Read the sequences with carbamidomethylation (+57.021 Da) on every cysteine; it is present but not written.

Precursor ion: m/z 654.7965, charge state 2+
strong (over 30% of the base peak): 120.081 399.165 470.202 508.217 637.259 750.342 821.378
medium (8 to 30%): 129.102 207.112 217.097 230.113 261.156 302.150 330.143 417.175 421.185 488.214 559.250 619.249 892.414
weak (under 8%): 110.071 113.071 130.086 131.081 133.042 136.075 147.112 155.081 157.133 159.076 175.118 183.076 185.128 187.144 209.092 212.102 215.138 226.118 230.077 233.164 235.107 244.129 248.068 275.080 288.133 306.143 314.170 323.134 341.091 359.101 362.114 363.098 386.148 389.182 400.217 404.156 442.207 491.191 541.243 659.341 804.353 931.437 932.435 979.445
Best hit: [Gln->pyro-Glu]-QAFSAAIESCNK
Est. probability: 99%
Chemical formula: C55H85N15O20S; Calculated mass: 1307.5816 Da; Precursor error: -2.4 ppm; Species: Homo sapiens
Peak identities:
m/z 147.11: y1
m/z 261.16: y2
m/z 421.19: y3
m/z 508.22: y4
m/z 637.26: y5
m/z 750.34: y6
m/z 821.38: y7
m/z 892.41: y8
m/z 979.45: y9
m/z 183.08: b2
m/z 330.14: b3
m/z 417.18: b4
m/z 488.21: b5
m/z 559.25: b6
m/z 129.10: y1-H2O
m/z 130.09: y1-NH3
m/z 244.13: y2-NH3
m/z 404.16: y3-NH3
m/z 491.19: y4-NH3
m/z 619.25: y5-H2O
m/z 804.35: y7-NH3
m/z 399.17: b4-H2O
m/z 470.20: b5-H2O
m/z 541.24: b6-H2O
m/z 155.08: a2
m/z 302.15: a3
m/z 389.18: a4
m/z 131.08: int. SA-CO
m/z 157.13: int. AI-CO
m/z 159.08: int. SA
m/z 185.13: int. AI
m/z 207.11: int. FS-CO
m/z 212.10: int. SAA-H2O
m/z 217.10: int. FS-H2O
m/z 230.11: int. SAA
m/z 235.11: int. FS
m/z 248.07: int. SC
m/z 275.08: int. CN
m/z 288.13: int. AFS-H2O
m/z 306.14: int. AFS
m/z 314.17: int. AIE
m/z 362.11: int. SCN
m/z 120.08: immonium F
m/z 133.04: immonium C(cam)

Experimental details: Sampled organism(s): Homo sapiens. Sample details: run type: fraction series; strain: MHCC97H; material: cells; health: hepatocellular carcinoma; method: Q Exactive, data-dependent LC-MS/MS. Fragmentation by HCD.